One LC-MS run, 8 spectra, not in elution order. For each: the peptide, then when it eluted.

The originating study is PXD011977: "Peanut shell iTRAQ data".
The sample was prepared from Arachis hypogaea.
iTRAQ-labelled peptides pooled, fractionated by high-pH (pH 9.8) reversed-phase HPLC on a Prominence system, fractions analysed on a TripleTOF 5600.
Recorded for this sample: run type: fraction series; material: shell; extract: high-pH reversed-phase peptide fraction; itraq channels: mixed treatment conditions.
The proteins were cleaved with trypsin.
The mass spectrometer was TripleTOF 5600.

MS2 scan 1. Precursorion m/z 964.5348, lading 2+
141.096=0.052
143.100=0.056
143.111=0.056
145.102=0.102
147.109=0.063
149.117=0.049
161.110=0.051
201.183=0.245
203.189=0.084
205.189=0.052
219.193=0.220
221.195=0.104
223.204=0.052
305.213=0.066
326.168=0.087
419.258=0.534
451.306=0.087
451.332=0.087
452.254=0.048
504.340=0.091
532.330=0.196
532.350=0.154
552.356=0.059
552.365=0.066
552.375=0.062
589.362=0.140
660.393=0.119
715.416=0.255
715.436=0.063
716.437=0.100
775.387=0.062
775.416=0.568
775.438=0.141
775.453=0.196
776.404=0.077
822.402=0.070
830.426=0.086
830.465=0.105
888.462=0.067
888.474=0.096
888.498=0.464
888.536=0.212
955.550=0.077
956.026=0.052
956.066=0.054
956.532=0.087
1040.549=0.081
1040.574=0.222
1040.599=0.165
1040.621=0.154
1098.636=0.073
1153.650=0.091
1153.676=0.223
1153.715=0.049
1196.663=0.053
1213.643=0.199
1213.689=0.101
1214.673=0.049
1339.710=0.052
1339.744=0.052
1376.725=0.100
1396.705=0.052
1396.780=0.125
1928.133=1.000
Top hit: (itraq8)-NLGADLPIDYTK(itraq8)
P(correct): 0.99
Peak assignments:
141.096=0.052 unknown
143.100=0.056 unknown
143.111=0.056 unknown
145.102=0.102 unknown
147.109=0.063 unknown
149.117=0.049 unknown
161.110=0.051 unknown
201.183=0.245 unknown
203.189=0.084 unknown
205.189=0.052 unknown
219.193=0.220 unknown
221.195=0.104 unknown
223.204=0.052 unknown
305.213=0.066 whole tag
326.168=0.087 internal-DLP
419.258=0.534 b(1)
451.306=0.087 y(1)
451.332=0.087 unknown
452.254=0.048 unknown
504.340=0.091 a(2)
532.330=0.196 b(2)
532.350=0.154 unknown
552.356=0.059 unknown
552.365=0.066 y(2)
552.375=0.062 unknown
589.362=0.140 b(3)
660.393=0.119 b(4)
715.416=0.255 unknown
715.436=0.063 y(3)
716.437=0.100 unknown
775.387=0.062 unknown
775.416=0.568 b(5)
775.438=0.141 unknown
775.453=0.196 unknown
776.404=0.077 unknown
822.402=0.070 unknown
830.426=0.086 unknown
830.465=0.105 y(4)
888.462=0.067 unknown
888.474=0.096 unknown
888.498=0.464 b(6)
888.536=0.212 unknown
955.550=0.077 precursor-H2O²⁺
956.026=0.052 precursor-NH3²⁺
956.066=0.054 precursor-H2O²⁺ isotope
956.532=0.087 precursor-NH3²⁺ isotope
1040.549=0.081 unknown
1040.574=0.222 unknown
1040.599=0.165 y(6)
1040.621=0.154 unknown
1098.636=0.073 b(8)
1153.650=0.091 unknown
1153.676=0.223 y(7)
1153.715=0.049 unknown
1196.663=0.053 b(9)-NH3
1213.643=0.199 unknown
1213.689=0.101 b(9)
1214.673=0.049 b(9) isotope
1339.710=0.052 unknown
1339.744=0.052 y(9)
1376.725=0.100 b(10)
1396.705=0.052 unknown
1396.780=0.125 y(10)
1928.133=1.000 unknown
Elution time: 26.1 minutes

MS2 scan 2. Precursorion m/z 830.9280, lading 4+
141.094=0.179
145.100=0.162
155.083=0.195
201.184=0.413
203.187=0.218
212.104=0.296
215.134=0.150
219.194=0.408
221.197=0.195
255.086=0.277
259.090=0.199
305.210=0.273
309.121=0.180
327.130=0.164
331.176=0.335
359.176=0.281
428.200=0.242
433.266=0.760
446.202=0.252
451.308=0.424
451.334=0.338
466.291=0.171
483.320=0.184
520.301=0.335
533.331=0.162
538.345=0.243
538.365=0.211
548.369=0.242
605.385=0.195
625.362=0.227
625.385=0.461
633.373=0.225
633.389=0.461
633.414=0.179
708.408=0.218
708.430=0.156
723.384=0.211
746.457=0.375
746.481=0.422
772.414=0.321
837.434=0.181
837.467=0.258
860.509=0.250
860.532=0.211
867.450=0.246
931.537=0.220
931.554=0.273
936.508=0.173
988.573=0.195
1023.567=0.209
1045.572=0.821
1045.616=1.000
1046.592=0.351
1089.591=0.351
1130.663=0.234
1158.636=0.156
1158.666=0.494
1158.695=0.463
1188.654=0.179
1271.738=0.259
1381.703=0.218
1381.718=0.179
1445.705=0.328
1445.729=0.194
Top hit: (itraq8)-QSLINAGGIIEQSFLPGGFSVEM(ox)SSK(itraq8)
P(correct): 0.98
Peak assignments:
141.094=0.179 unknown
145.100=0.162 unknown
155.083=0.195 unknown
201.184=0.413 unknown
203.187=0.218 unknown
212.104=0.296 internal-PGG
215.134=0.150 unknown
219.194=0.408 unknown
221.197=0.195 unknown
255.086=0.277 unknown
259.090=0.199 unknown
305.210=0.273 whole tag
309.121=0.180 unknown
327.130=0.164 unknown
331.176=0.335 unknown
359.176=0.281 internal-PGGF
428.200=0.242 unknown
433.266=0.760 b(1)
446.202=0.252 internal-PGGFS
451.308=0.424 y(1)
451.334=0.338 unknown
466.291=0.171 unknown
483.320=0.184 unknown
520.301=0.335 b(2)
533.331=0.162 unknown
538.345=0.243 y(2)
538.365=0.211 unknown
548.369=0.242 unknown
605.385=0.195 a(3)
625.362=0.227 unknown
625.385=0.461 y(3)
633.373=0.225 unknown
633.389=0.461 b(3)
633.414=0.179 unknown
708.408=0.218 y(4)-CH4SO
708.430=0.156 unknown
723.384=0.211 y(11)²⁺
746.457=0.375 unknown
746.481=0.422 b(4)
772.414=0.321 y(4)
837.434=0.181 unknown
837.467=0.258 y(5)-CH4SO
860.509=0.250 b(5)
860.532=0.211 unknown
867.450=0.246 unknown
931.537=0.220 unknown
931.554=0.273 b(6)
936.508=0.173 unknown
988.573=0.195 b(7)
1023.567=0.209 y(7)-CH4SO
1045.572=0.821 unknown
1045.616=1.000 b(8)
1046.592=0.351 unknown
1089.591=0.351 unknown
1130.663=0.234 unknown
1158.636=0.156 y(19)-NH3²⁺
1158.666=0.494 b(9)
1158.695=0.463 unknown
1188.654=0.179 unknown
1271.738=0.259 b(10)
1381.703=0.218 unknown
1381.718=0.179 y(11)-CH4SO
1445.705=0.328 unknown
1445.729=0.194 y(11)
Elution time: 53.3 minutes

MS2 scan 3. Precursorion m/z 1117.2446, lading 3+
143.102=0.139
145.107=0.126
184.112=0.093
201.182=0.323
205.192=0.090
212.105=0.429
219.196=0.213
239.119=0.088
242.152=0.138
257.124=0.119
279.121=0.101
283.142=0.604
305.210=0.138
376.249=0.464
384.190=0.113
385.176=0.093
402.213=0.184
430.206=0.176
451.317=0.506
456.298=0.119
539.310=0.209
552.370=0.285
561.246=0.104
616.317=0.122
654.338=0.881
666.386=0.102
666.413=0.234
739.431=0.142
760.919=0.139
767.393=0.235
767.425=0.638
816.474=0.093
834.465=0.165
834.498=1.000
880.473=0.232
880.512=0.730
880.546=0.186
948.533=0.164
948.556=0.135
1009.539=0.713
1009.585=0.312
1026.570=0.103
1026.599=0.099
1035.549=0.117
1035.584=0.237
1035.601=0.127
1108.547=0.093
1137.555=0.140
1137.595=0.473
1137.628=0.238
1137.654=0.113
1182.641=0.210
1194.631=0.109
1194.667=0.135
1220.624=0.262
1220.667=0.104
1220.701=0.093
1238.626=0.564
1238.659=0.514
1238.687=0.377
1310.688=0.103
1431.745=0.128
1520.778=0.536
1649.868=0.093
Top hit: (itraq8)-AYDLLEQTPNAFMLQQFSNPANTK(itraq8)
P(correct): 0.99
Peak assignments:
143.102=0.139 unknown
145.107=0.126 unknown
184.112=0.093 unknown
201.182=0.323 unknown
205.192=0.090 unknown
212.105=0.429 internal-PN
219.196=0.213 unknown
239.119=0.088 unknown
242.152=0.138 internal-LQ
257.124=0.119 internal-QQ
279.121=0.101 internal-FM
283.142=0.604 internal-PNA
305.210=0.138 whole tag
376.249=0.464 b(1)
384.190=0.113 internal-TPNA
385.176=0.093 unknown
402.213=0.184 unknown
430.206=0.176 internal-PNAF
451.317=0.506 y(1)
456.298=0.119 unknown
539.310=0.209 b(2)
552.370=0.285 y(2)
561.246=0.104 internal-PNAFM
616.317=0.122 unknown
654.338=0.881 b(3)
666.386=0.102 unknown
666.413=0.234 y(3)
739.431=0.142 a(4)
760.919=0.139 unknown
767.393=0.235 unknown
767.425=0.638 b(4)
816.474=0.093 y(5)-H2O
834.465=0.165 unknown
834.498=1.000 y(5)
880.473=0.232 unknown
880.512=0.730 b(5)
880.546=0.186 unknown
948.533=0.164 y(6)
948.556=0.135 unknown
1009.539=0.713 b(6)
1009.585=0.312 unknown
1026.570=0.103 unknown
1026.599=0.099 unknown
1035.549=0.117 unknown
1035.584=0.237 y(7)
1035.601=0.127 unknown
1108.547=0.093 unknown
1137.555=0.140 unknown
1137.595=0.473 b(7)
1137.628=0.238 unknown
1137.654=0.113 unknown
1182.641=0.210 y(8)
1194.631=0.109 unknown
1194.667=0.135 unknown
1220.624=0.262 unknown
1220.667=0.104 b(8)-H2O
1220.701=0.093 unknown
1238.626=0.564 unknown
1238.659=0.514 b(8)
1238.687=0.377 unknown
1310.688=0.103 y(9)
1431.745=0.128 b(10)-H2O
1520.778=0.536 b(11)
1649.868=0.093 b(12)-H2O
Elution time: 52.6 minutes

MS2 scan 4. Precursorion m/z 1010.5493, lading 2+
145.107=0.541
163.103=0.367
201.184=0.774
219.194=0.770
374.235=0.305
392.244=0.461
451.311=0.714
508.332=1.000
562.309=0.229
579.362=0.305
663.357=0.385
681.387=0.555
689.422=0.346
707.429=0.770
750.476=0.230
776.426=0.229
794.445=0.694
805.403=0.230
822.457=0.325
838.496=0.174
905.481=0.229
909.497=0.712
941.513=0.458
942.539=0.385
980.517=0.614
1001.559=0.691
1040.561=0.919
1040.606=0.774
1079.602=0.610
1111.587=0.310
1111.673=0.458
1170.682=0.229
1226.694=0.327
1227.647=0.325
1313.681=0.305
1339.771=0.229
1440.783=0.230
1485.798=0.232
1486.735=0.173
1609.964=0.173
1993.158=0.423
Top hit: (itraq8)-STSTLFVASDQAGK(itraq8)
P(correct): 0.99
Peak assignments:
145.107=0.541 unknown
163.103=0.367 unknown
201.184=0.774 unknown
219.194=0.770 unknown
374.235=0.305 unknown
392.244=0.461 b(1)
451.311=0.714 y(1)
508.332=1.000 y(2)
562.309=0.229 b(3)-H2O
579.362=0.305 y(3)
663.357=0.385 b(4)-H2O
681.387=0.555 b(4)
689.422=0.346 y(4)-H2O
707.429=0.770 y(4)
750.476=0.230 unknown
776.426=0.229 b(5)-H2O
794.445=0.694 b(5)
805.403=0.230 y(5)-NH3
822.457=0.325 y(5)
838.496=0.174 unknown
905.481=0.229 unknown
909.497=0.712 y(6)
941.513=0.458 b(6)
942.539=0.385 unknown
980.517=0.614 y(7)
1001.559=0.691 precursor-H2O²⁺
1040.561=0.919 unknown
1040.606=0.774 b(7)
1079.602=0.610 y(8)
1111.587=0.310 b(8)
1111.673=0.458 unknown
1170.682=0.229 unknown
1226.694=0.327 y(9)
1227.647=0.325 unknown
1313.681=0.305 b(10)
1339.771=0.229 y(10)
1440.783=0.230 y(11)
1485.798=0.232 unknown
1486.735=0.173 unknown
1609.964=0.173 unknown
1993.158=0.423 unknown
Elution time: 16.1 minutes

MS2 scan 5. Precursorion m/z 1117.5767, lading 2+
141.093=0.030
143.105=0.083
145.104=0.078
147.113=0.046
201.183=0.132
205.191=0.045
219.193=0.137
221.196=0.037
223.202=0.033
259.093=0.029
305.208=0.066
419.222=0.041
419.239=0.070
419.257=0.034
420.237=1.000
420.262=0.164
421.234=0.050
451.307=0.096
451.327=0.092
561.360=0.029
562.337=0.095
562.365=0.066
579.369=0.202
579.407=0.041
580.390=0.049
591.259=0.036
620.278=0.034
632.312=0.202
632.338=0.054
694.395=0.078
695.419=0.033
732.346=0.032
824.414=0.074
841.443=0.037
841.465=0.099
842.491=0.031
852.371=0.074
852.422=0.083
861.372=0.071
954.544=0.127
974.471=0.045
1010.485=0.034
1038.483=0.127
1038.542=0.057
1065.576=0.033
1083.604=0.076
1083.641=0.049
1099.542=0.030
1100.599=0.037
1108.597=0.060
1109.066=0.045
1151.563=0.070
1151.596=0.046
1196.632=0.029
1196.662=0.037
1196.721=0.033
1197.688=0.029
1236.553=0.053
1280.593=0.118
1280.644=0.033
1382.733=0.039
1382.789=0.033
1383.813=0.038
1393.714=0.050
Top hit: (itraq8)-DPDGYWIEIFDQK(itraq8)
P(correct): 0.99
Peak assignments:
141.093=0.030 unknown
143.105=0.083 unknown
145.104=0.078 unknown
147.113=0.046 unknown
201.183=0.132 unknown
205.191=0.045 unknown
219.193=0.137 unknown
221.196=0.037 unknown
223.202=0.033 unknown
259.093=0.029 unknown
305.208=0.066 whole tag
419.222=0.041 unknown
419.239=0.070 unknown
419.257=0.034 unknown
420.237=1.000 b(1)
420.262=0.164 unknown
421.234=0.050 b(1) isotope
451.307=0.096 unknown
451.327=0.092 y(1)
561.360=0.029 y(2)-H2O
562.337=0.095 y(2)-NH3
562.365=0.066 unknown
579.369=0.202 y(2)
579.407=0.041 unknown
580.390=0.049 unknown
591.259=0.036 unknown
620.278=0.034 unknown
632.312=0.202 b(3)
632.338=0.054 unknown
694.395=0.078 y(3)
695.419=0.033 unknown
732.346=0.032 unknown
824.414=0.074 y(4)-NH3
841.443=0.037 unknown
841.465=0.099 y(4)
842.491=0.031 unknown
852.371=0.074 unknown
852.422=0.083 b(5)
861.372=0.071 unknown
954.544=0.127 y(5)
974.471=0.045 unknown
1010.485=0.034 a(6)
1038.483=0.127 b(6)
1038.542=0.057 unknown
1065.576=0.033 y(6)-H2O
1083.604=0.076 y(6)
1083.641=0.049 unknown
1099.542=0.030 unknown
1100.599=0.037 unknown
1108.597=0.060 precursor-H2O²⁺
1109.066=0.045 precursor-NH3²⁺
1151.563=0.070 b(7)
1151.596=0.046 unknown
1196.632=0.029 unknown
1196.662=0.037 y(7)
1196.721=0.033 unknown
1197.688=0.029 unknown
1236.553=0.053 unknown
1280.593=0.118 b(8)
1280.644=0.033 unknown
1382.733=0.039 unknown
1382.789=0.033 y(8)
1383.813=0.038 y(8) isotope
1393.714=0.050 b(9)
Elution time: 48.1 minutes

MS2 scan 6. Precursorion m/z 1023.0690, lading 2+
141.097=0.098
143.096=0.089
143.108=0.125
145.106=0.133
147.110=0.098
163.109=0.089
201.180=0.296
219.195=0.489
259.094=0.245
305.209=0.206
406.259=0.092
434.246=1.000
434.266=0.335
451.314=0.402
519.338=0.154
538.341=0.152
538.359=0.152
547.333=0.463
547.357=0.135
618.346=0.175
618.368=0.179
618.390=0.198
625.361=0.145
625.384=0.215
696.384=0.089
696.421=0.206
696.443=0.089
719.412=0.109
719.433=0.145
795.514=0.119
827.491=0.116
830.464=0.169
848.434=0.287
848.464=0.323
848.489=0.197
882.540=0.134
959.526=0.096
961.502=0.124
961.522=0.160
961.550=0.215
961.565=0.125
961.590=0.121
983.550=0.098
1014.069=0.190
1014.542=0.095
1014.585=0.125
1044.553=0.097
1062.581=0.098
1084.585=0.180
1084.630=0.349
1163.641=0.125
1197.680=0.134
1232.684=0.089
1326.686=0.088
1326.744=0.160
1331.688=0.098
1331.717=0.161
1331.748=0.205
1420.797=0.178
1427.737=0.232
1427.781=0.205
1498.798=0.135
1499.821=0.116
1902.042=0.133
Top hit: (itraq8)-EIATEITTSVASSK(itraq8)
P(correct): 0.99
Peak assignments:
141.097=0.098 unknown
143.096=0.089 unknown
143.108=0.125 unknown
145.106=0.133 unknown
147.110=0.098 unknown
163.109=0.089 unknown
201.180=0.296 unknown
219.195=0.489 unknown
259.094=0.245 unknown
305.209=0.206 whole tag
406.259=0.092 a(1)
434.246=1.000 b(1)
434.266=0.335 unknown
451.314=0.402 y(1)
519.338=0.154 a(2)
538.341=0.152 unknown
538.359=0.152 y(2)
547.333=0.463 b(2)
547.357=0.135 unknown
618.346=0.175 unknown
618.368=0.179 b(3)
618.390=0.198 unknown
625.361=0.145 unknown
625.384=0.215 y(3)
696.384=0.089 unknown
696.421=0.206 y(4)
696.443=0.089 unknown
719.412=0.109 unknown
719.433=0.145 b(4)
795.514=0.119 y(5)
827.491=0.116 unknown
830.464=0.169 b(5)-H2O
848.434=0.287 unknown
848.464=0.323 b(5)
848.489=0.197 unknown
882.540=0.134 y(6)
959.526=0.096 unknown
961.502=0.124 unknown
961.522=0.160 unknown
961.550=0.215 b(6)
961.565=0.125 unknown
961.590=0.121 unknown
983.550=0.098 y(7)
1014.069=0.190 precursor-H2O²⁺
1014.542=0.095 unknown
1014.585=0.125 precursor-NH3²⁺
1044.553=0.097 b(7)-H2O
1062.581=0.098 b(7)
1084.585=0.180 unknown
1084.630=0.349 y(8)
1163.641=0.125 b(8)
1197.680=0.134 y(9)
1232.684=0.089 b(9)-H2O
1326.686=0.088 unknown
1326.744=0.160 y(10)
1331.688=0.098 unknown
1331.717=0.161 unknown
1331.748=0.205 b(10)-H2O
1420.797=0.178 b(11)
1427.737=0.232 unknown
1427.781=0.205 y(11)
1498.798=0.135 y(12)
1499.821=0.116 y(12) isotope
1902.042=0.133 unknown
Elution time: 26.7 minutes

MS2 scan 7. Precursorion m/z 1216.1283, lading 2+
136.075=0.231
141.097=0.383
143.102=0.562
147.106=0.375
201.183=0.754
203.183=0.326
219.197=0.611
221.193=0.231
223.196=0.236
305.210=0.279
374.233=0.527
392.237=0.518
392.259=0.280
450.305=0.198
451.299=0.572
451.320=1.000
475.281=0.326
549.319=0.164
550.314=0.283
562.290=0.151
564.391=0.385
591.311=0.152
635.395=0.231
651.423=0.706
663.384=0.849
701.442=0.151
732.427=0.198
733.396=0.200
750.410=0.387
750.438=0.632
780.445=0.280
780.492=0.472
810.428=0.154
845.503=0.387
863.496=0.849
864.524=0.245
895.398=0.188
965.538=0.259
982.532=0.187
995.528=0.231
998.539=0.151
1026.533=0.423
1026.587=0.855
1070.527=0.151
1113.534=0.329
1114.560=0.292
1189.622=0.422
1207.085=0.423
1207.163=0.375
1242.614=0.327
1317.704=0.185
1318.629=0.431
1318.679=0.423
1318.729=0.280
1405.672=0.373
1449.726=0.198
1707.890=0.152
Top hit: (itraq8)-STGISLYYEMSDESLK(itraq8)
P(correct): 0.99
Peak assignments:
136.075=0.231 imm(Y)
141.097=0.383 unknown
143.102=0.562 unknown
147.106=0.375 unknown
201.183=0.754 unknown
203.183=0.326 unknown
219.197=0.611 unknown
221.193=0.231 unknown
223.196=0.236 unknown
305.210=0.279 whole tag
374.233=0.527 unknown
392.237=0.518 b(1)
392.259=0.280 unknown
450.305=0.198 unknown
451.299=0.572 unknown
451.320=1.000 y(1)
475.281=0.326 b(2)-H2O
549.319=0.164 unknown
550.314=0.283 b(3)
562.290=0.151 unknown
564.391=0.385 y(2)
591.311=0.152 unknown
635.395=0.231 a(4)
651.423=0.706 y(3)
663.384=0.849 b(4)
701.442=0.151 unknown
732.427=0.198 b(5)-H2O
733.396=0.200 unknown
750.410=0.387 unknown
750.438=0.632 b(5)
780.445=0.280 unknown
780.492=0.472 y(4)
810.428=0.154 unknown
845.503=0.387 b(6)-H2O
863.496=0.849 b(6)
864.524=0.245 unknown
895.398=0.188 unknown
965.538=0.259 y(6)-NH3
982.532=0.187 y(6)
995.528=0.231 unknown
998.539=0.151 unknown
1026.533=0.423 unknown
1026.587=0.855 b(7)
1070.527=0.151 unknown
1113.534=0.329 y(7)
1114.560=0.292 unknown
1189.622=0.422 b(8)
1207.085=0.423 unknown
1207.163=0.375 precursor-H2O²⁺
1242.614=0.327 y(8)
1317.704=0.185 unknown
1318.629=0.431 unknown
1318.679=0.423 b(9)
1318.729=0.280 unknown
1405.672=0.373 y(9)
1449.726=0.198 b(10)
1707.890=0.152 unknown
Elution time: 34.4 minutes

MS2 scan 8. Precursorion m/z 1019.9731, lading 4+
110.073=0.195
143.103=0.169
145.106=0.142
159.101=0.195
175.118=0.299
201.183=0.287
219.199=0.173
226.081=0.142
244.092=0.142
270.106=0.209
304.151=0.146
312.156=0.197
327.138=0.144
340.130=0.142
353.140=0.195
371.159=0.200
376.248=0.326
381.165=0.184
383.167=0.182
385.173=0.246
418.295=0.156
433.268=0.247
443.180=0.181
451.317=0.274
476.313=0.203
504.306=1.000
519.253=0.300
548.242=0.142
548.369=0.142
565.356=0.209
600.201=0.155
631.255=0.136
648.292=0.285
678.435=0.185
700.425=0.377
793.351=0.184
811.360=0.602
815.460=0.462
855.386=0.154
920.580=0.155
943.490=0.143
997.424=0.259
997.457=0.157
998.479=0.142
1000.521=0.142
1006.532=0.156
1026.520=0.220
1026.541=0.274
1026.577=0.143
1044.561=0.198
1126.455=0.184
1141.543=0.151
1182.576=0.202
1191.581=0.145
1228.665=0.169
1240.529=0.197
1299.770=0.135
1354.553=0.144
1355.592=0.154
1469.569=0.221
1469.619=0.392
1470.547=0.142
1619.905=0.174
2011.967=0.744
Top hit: (itraq8)-AGAPVDQTIAALSDHMEPGDTIIDGGNEWYENTER
P(correct): 0.99
Peak assignments:
110.073=0.195 imm(H)
143.103=0.169 unknown
145.106=0.142 unknown
159.101=0.195 unknown
175.118=0.299 y(1)
201.183=0.287 unknown
219.199=0.173 unknown
226.081=0.142 unknown
244.092=0.142 internal-DQ
270.106=0.209 internal-PGD
304.151=0.146 y(2)
312.156=0.197 internal-PVD
327.138=0.144 unknown
340.130=0.142 unknown
353.140=0.195 unknown
371.159=0.200 internal-PGDT
376.248=0.326 b(1)
381.165=0.184 unknown
383.167=0.182 unknown
385.173=0.246 unknown
418.295=0.156 unknown
433.268=0.247 b(2)
443.180=0.181 unknown
451.317=0.274 unknown
476.313=0.203 a(3)
504.306=1.000 b(3)
519.253=0.300 y(4)
548.242=0.142 unknown
548.369=0.142 unknown
565.356=0.209 unknown
600.201=0.155 unknown
631.255=0.136 y(5)-NH3
648.292=0.285 y(5)
678.435=0.185 unknown
700.425=0.377 b(5)
793.351=0.184 y(6)-H2O
811.360=0.602 y(6)
815.460=0.462 b(6)
855.386=0.154 unknown
920.580=0.155 unknown
943.490=0.143 b(7)
997.424=0.259 y(7)
997.457=0.157 b(17)-H2O²⁺
998.479=0.142 unknown
1000.521=0.142 unknown
1006.532=0.156 b(17)²⁺
1026.520=0.220 unknown
1026.541=0.274 b(8)-H2O
1026.577=0.143 unknown
1044.561=0.198 b(8)
1126.455=0.184 y(8)
1141.543=0.151 unknown
1182.576=0.202 b(21)-H2O²⁺
1191.581=0.145 b(21)²⁺
1228.665=0.169 b(10)
1240.529=0.197 y(9)
1299.770=0.135 b(11)
1354.553=0.144 y(11)
1355.592=0.154 unknown
1469.569=0.221 y(12)
1469.619=0.392 unknown
1470.547=0.142 unknown
1619.905=0.174 unknown
2011.967=0.744 b(17)
Elution time: 49.3 minutes